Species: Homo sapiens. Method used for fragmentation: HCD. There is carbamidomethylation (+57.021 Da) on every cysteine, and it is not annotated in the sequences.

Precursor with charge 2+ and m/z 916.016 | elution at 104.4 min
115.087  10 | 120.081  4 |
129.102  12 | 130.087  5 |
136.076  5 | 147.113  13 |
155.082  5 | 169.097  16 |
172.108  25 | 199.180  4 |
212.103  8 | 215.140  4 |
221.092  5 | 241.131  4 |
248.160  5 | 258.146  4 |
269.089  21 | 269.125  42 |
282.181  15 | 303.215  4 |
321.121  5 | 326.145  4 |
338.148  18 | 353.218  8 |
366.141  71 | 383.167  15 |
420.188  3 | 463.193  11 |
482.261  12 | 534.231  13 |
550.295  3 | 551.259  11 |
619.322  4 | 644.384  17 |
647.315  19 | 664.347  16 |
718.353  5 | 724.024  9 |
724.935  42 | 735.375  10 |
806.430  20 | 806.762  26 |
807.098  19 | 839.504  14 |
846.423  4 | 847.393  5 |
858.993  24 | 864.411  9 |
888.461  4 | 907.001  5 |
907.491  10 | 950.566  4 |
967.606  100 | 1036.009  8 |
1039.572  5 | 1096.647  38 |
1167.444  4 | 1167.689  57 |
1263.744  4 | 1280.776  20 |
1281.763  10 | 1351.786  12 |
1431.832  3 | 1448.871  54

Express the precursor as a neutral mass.
1830.017 Da, which is the difference m/z − 1.00728 multiplied by 2.

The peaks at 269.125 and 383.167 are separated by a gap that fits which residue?
Gap 114.042: asparagine (N), residue mass 114.043.

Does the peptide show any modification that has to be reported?
No modifications to list.

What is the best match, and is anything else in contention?
GGPGNPALAEPLIQNVRK
Confidence in the match: high, 99%

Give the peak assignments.
967.606 y(8), 366.141 b(5)-NH3, 1167.689 y(10), 1448.871 y(13), 269.125 b(4), 724.935 y(13)^2+, 1096.647 y(9), 858.993 y(16)^2+, 1280.776 y(11), 647.315 b(8)-NH3, 644.384 y(5), 664.347 b(8), 169.097 internal PA, 282.181 internal PAL, 383.167 b(5), 147.113 y(1), 534.231 b(7)-NH3, 482.261 internal PALAE, 129.102 y(1)-H2O, 463.193 b(6)-NH3, 551.259 b(7), 907.491 prec-NH3^2+, 735.375 b(9), 212.103 b(3), 353.218 internal PALA, 130.087 y(1)-NH3, 718.353 b(9)-NH3, 847.393 b(10)-NH3, 907.001 prec-H2O^2+, 155.082 internal GP, 1263.744 y(11)-NH3, 303.215 y(2), 326.145 internal GPGN, 241.131 a(4), 1431.832 y(13)-NH3, 550.295 internal PGNPAL